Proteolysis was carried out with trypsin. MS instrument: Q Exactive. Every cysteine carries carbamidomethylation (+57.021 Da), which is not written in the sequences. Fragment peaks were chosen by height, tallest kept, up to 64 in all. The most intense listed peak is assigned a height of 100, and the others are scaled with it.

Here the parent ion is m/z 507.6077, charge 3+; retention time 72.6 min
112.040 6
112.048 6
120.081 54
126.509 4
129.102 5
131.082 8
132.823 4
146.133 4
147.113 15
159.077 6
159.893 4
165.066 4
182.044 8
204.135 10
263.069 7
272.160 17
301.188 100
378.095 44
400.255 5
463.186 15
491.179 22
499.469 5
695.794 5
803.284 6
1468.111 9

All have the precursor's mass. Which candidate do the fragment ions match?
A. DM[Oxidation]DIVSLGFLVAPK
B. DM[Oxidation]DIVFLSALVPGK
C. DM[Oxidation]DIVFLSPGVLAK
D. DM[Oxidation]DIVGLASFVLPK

DM[Oxidation]DIVFLSALVPGK, listed as B. A count of matched b and y ions gives 4 for A, 7 for B, 4 for C and 4 for D.

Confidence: confident, 99%
Annotated peaks: {"y3": 301.188, "imm F": 120.081, "b3": 378.095, "b4": 491.179, "int(LSA)": 272.160, "y1": 147.113, "a4": 463.186, "y2": 204.135, "int(SA-28)": 131.082, "b2": 263.069, "int(SA)": 159.077, "y4": 400.255, "y1-18": 129.102}